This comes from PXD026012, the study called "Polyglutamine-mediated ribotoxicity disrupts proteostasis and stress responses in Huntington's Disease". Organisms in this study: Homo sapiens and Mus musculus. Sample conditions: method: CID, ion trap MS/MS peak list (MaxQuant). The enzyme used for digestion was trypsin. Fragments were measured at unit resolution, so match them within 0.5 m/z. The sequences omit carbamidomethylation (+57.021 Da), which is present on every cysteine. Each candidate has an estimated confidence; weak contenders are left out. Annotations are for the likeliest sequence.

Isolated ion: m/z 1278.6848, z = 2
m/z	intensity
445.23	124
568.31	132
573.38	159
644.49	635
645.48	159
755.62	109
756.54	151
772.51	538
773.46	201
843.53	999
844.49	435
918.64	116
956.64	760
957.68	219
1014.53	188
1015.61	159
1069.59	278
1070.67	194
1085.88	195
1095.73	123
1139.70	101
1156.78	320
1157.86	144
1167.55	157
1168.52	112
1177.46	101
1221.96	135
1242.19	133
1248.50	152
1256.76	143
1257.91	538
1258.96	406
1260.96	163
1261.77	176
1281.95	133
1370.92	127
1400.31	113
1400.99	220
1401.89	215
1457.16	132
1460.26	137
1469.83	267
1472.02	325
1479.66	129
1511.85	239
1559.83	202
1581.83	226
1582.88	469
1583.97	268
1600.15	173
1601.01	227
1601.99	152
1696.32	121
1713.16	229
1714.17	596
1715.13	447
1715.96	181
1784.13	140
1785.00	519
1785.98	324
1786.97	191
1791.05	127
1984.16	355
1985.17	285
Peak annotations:
y4 445.23
b6-H2O 568.31
y5 573.38
y6 644.49
y6 13C 645.48
y7-NH3 755.62
y7 772.51
y7 13C 773.46
y8 843.53
y9 956.64
b10 1014.53
y10 1069.59
y10 13C 1070.67
b11 1085.88
y11-NH3 1139.70
y11 1156.78
y11 13C 1157.86
y24++ 1221.96
y12 1257.91
y12 13C 1258.96
y13 1370.92
b14 1400.99
b14 13C 1401.89
b15-H2O 1469.83
y14 1472.02
y16 1600.15
b16 1601.01
b16 13C 1601.99
y17 1713.16
b17 1714.17
b17 13C 1715.13
b18 1785.00
b18 13C 1785.98
b20 1984.16
b20 13C 1985.17
Match: (+43.01)-AGTLTVEELGATLTSLLAQAQAQAR
P(correct): 90%
Chemical formula: C108H186N32O39 | Explained intensity: 68% | Cleavages seen: 15 of 24 | Measured neutral mass: 2555.355 Da | Order not shown by the fragments: G2-E8, A22-R25